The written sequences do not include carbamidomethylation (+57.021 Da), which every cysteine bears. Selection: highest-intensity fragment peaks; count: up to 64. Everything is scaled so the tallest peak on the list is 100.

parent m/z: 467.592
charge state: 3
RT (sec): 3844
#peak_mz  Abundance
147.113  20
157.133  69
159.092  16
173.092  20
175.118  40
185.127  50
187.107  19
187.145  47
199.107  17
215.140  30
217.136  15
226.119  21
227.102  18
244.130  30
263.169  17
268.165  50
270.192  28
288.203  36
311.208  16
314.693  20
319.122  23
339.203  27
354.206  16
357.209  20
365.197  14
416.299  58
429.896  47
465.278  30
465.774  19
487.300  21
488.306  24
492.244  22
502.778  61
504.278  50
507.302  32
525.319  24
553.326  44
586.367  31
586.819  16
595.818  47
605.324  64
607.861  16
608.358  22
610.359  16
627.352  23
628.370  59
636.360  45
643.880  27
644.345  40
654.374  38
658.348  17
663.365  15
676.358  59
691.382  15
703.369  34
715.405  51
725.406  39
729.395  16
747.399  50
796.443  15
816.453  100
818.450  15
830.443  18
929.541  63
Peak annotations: 175.118 -> y1 +R; 288.203 -> y2 +L; 504.278 -> y4 +SE; 605.324 -> y5 +T; 676.358 -> y6 +A; 747.399 -> y7 +A; 270.192 -> b2 +RI; 553.326 -> b4 +PW; 654.374 -> b5 +T; 725.406 -> b6 +A; 796.443 -> b7 +A; 244.130 -> y4-NH3++; 658.348 -> y6-H2O; 729.395 -> y7-H2O; 365.197 -> y7-H2O++; 830.443 -> y8-H2O; 636.360 -> b5-H2O; 354.206 -> b6-H2O++; 159.092 -> imm W
Peptide call: RIPWTAATSELR (high)
Theoretical neutral mass: 1399.7572 Da
Share of listed intensity explained: 31%
Bonds covered: 8 of 11
Source protein: SRA stem-loop-interacting RNA-binding protein, mitochondrial isoform X1 (Slirp, A0A9J7JPW5)
Position in protein: 25-36
Taxon: Cricetulus griseus
Precursor neutral mass: 1399.754 Da
Likely also present: IAATILTSPDLRK (3+, m/z 466.95): 147.113 -> y1; 185.127 -> b2; 416.299 -> y3; 715.405 -> y6; 816.453 -> y7; 929.541 -> y8

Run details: Biological source: Cricetulus griseus. The sample: strain: CHO-K1 (monoclonal antibody producing); material: cells; medium: SFM-II; treatment: 37 °C (no shift). Enzymatic digestion was performed using trypsin. Fragmentation: HCD; instrument: Orbitrap Eclipse.